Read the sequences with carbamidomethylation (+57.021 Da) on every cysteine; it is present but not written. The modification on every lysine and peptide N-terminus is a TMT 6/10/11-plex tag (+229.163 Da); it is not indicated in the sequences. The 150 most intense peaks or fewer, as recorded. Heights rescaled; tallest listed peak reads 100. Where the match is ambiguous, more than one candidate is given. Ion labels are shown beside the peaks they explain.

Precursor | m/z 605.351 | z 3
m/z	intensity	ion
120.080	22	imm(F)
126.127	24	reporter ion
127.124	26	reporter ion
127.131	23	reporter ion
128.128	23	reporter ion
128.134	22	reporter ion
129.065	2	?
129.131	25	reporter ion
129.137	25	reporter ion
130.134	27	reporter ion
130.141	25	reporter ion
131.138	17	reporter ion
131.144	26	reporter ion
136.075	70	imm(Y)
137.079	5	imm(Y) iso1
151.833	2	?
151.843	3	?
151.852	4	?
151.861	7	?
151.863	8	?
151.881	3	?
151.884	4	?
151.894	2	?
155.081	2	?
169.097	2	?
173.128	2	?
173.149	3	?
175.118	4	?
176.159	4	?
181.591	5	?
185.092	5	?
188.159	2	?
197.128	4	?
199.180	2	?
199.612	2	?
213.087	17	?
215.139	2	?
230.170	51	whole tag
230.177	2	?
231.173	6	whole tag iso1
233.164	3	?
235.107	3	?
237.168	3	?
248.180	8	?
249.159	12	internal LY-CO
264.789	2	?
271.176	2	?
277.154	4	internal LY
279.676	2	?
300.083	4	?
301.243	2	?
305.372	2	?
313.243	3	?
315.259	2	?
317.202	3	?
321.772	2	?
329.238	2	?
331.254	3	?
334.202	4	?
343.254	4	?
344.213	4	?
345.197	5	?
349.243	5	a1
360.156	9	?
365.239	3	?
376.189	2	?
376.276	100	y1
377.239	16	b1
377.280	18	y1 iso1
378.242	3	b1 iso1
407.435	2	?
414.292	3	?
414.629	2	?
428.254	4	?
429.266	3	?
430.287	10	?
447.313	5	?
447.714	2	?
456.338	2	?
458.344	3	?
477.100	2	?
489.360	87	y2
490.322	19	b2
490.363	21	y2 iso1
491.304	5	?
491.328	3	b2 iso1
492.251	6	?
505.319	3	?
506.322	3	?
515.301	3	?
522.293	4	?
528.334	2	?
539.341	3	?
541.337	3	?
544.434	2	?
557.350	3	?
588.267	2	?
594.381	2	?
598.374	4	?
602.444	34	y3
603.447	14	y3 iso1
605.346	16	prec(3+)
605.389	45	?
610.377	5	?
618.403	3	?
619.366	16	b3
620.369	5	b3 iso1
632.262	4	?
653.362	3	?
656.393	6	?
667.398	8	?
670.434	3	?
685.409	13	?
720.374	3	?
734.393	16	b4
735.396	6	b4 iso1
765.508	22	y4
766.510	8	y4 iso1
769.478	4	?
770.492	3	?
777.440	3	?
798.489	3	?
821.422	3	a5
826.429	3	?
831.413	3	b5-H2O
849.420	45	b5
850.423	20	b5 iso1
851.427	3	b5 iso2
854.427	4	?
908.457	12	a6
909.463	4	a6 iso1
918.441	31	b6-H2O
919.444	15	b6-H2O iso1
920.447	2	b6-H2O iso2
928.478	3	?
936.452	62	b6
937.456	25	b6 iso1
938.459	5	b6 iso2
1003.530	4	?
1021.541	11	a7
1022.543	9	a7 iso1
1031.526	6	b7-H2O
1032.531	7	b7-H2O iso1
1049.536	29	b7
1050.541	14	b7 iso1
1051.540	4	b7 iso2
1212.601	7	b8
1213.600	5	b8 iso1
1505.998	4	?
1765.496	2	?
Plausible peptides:
1. FLEDDSLYLLK	99%
Elemental formula: C80[13C]8H138N14[15N]2O24
Share of listed intensity explained: 75%
Observed mass: 1813.031 Da
Order taken from the database: none

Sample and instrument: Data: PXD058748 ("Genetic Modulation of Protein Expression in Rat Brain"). Taxon: Rattus norvegicus. Experimental condition: material: whole brain. Proteins were digested with trypsin. Measured on Orbitrap Fusion (HCD).